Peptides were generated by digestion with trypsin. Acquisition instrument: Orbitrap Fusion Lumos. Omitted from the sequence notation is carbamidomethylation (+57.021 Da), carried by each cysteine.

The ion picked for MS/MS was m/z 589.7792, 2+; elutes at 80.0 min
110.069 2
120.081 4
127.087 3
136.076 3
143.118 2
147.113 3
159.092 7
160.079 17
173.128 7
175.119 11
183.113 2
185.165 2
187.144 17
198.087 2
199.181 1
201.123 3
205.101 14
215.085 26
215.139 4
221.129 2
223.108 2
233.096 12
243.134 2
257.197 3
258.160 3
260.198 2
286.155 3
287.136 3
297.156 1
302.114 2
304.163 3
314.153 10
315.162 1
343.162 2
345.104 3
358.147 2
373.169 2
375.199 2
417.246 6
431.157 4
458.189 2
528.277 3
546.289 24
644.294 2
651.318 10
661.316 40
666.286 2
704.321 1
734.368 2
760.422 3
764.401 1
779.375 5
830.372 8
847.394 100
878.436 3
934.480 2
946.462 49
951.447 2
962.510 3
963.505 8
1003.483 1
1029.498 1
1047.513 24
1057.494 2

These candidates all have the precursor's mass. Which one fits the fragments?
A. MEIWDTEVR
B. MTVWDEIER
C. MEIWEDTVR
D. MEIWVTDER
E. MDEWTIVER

B, that is, MTVWDEIER.

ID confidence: 0.99
Ions assigned:
| m/z | ion |
|---|---|
| 847.394 | y6 |
| 946.462 | y7 |
| 661.316 | y5 |
| 215.085 | b2-H2O |
| 1047.513 | y8 |
| 546.289 | y4 |
| 205.101 | a2 |
| 233.096 | b2 |
| 175.119 | y1 |
| 314.153 | b3-H2O |
| 830.372 | y6-NH3 |
| 159.092 | immonium W |
| 173.128 | int TV-CO |
| 417.246 | y3 |
| 431.157 | int WDE |
| 215.139 | int EI-CO |
| 286.155 | int VW |
| 201.123 | int TV |
| 528.277 | y4-H2O |
| 287.136 | y2-NH3 |
| 258.160 | int VW-CO |
| 304.163 | y2 |
| 302.114 | int WD |
| 644.294 | y5-NH3 |
| 243.134 | int EI |
| 183.113 | int TV-H2O |
| 1029.498 | y8-H2O |